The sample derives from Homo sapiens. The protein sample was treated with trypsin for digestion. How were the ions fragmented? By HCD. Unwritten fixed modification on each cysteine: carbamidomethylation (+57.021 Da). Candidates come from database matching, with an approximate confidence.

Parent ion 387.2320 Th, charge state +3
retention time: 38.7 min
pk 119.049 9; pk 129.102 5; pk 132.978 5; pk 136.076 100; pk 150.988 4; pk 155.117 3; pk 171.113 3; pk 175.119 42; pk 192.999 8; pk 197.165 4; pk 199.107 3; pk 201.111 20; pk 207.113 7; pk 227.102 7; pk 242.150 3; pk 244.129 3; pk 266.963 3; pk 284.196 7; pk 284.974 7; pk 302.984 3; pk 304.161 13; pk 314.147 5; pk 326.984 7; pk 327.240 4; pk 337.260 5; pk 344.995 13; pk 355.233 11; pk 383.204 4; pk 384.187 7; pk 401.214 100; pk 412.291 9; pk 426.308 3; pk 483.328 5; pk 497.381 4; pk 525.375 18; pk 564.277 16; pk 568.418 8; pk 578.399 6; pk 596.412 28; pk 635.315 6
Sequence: KLLGLAYPER
Estimated confidence: high
Mods: none
Theoretical neutral mass: 1158.6761 Da
Precursor error: -1.7 ppm
Share of listed intensity explained: 81%
Taxon: Homo sapiens
Residues the ladder does not order: K1-G4
Labelled peaks: 136.076 immonium Y, 401.214 y3+, 175.119 y1+, 596.412 b6+, 201.111 y3++, 525.375 b5+, 564.277 y4+, 304.161 y2+, 355.233 LGLA internal, 412.291 b4+, 568.418 a6+, 284.196 LLG internal, 227.102 PE internal, 384.187 y3-NH3+, 578.399 b6-H2O+, 635.315 y5+, 337.260 b3-H2O+, 383.204 y3-H2O+, 497.381 a5+, 242.150 GLA internal, 199.107 PE-CO internal, 171.113 LG internal